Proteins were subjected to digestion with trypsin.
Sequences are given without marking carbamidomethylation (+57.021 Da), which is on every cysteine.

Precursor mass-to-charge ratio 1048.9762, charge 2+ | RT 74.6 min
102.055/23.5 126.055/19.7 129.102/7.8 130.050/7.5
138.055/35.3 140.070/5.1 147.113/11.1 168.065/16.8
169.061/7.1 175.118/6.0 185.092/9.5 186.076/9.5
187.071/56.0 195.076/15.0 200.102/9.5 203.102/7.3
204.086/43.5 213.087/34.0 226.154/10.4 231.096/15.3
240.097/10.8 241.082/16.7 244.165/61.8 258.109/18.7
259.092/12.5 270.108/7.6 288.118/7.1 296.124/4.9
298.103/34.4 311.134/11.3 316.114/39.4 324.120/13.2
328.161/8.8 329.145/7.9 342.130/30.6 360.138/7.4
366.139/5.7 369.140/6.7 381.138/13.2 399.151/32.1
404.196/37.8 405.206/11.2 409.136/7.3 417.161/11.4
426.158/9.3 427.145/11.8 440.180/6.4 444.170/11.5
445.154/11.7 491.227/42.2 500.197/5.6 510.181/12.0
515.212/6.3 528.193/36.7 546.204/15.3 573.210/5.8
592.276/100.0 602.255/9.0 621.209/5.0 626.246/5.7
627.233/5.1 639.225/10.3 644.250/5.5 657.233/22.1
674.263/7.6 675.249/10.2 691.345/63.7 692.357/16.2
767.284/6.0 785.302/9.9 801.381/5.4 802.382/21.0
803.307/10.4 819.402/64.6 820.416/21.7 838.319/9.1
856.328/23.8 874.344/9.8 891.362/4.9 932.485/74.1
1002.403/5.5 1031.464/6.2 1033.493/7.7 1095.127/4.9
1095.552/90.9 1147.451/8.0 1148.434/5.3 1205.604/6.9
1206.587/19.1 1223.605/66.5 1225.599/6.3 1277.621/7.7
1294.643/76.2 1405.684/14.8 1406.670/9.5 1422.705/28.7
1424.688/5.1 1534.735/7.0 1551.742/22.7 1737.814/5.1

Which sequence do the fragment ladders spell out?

The precursor at m/z 1048.9762 with charge 2+ has a neutral mass of 2095.938 Da.

The y series goes from the C-terminus, and its starting value is water plus a proton (19.018):
y1 147.113: +128.095 = K
y2 244.165: +97.052 = P
y3 404.196: +160.031 = C(+57.02)
y4 491.227: +87.031 = S
y5 592.276: +101.049 = T
y6 691.345: +99.069 = V
y7 819.402: +128.057 = Q
y8 932.485: +113.083 = L/I
y9 1095.552: +163.067 = Y
y10 1223.605: +128.053 = Q
y11 1294.643: +71.038 = A
y12 1422.705: +128.062 = Q
y13 1551.742: +129.037 = E
y? 1737.814: +186.072 = maybe W, or A + D, or E + G; order not shown
From the last y ion up to MH+: 359.13 = a stretch of undetermined residues

For the b series, read from the N-terminus and start from a proton (1.007):
b2 231.096: +230.089 = maybe E + T; order not shown
b3 360.138: +129.042 = E
b4 417.161: +57.023 = G
b5 546.204: +129.043 = E
b6 675.249: +129.045 = E
b7 803.307: +128.058 = Q
b8 874.344: +71.037 = A
b9 1002.403: +128.059 = Q

Putting the steps together: (230.089 Da)EGEEQAQYLQVTSCPK. This is not a full sequence. L = Leu or Ile.

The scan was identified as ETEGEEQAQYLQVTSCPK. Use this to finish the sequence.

ET accounts for the 230.089 gap (calc. 230.090).
Total: 2095.937 Da calculated, 2095.938 Da from the precursor.

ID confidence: 99%
Marked peaks:
y5: 592.276
y9: 1095.552
y11: 1294.643
y8: 932.485
y10: 1223.605
y7: 819.402
y6: 691.345
y2: 244.165
EG internal: 187.071
y4: 491.227
EGE internal: 316.114
y3: 404.196
b5-H2O: 528.193
EGE-H2O internal: 298.103
b2-H2O: 213.087
b4-H2O: 399.151
b3-H2O: 342.130
y12: 1422.705
b8-H2O: 856.328
a1: 102.055
y13: 1551.742
b6-H2O: 657.233
y7-NH3: 802.382
y10-NH3: 1206.587
EQ internal: 258.109
EE-H2O internal: 241.082
b5: 546.204
b2: 231.096
y12-NH3: 1405.684
EE internal: 259.092
EGEE internal: 445.154
GEEQ internal: 444.170
b4: 417.161
EQA-H2O internal: 311.134
y1: 147.113
EQ-H2O internal: 240.097
b7: 803.307
y2-H2O: 226.154
b6: 675.249
b7-H2O: 785.302
b8: 874.344
QA internal: 200.102
QAQ internal: 328.161
b10-H2O: 1147.451
EQA internal: 329.145
y1-H2O: 129.102
y11-NH3: 1277.621
TEG-H2O internal: 270.108
b3: 360.138
a2: 203.102
TEG internal: 288.118
EG-H2O internal: 169.061
y13-NH3: 1534.735
y10-H2O: 1205.604
b9: 1002.403
y7-H2O: 801.381
b10-NH3: 1148.434
y15: 1737.814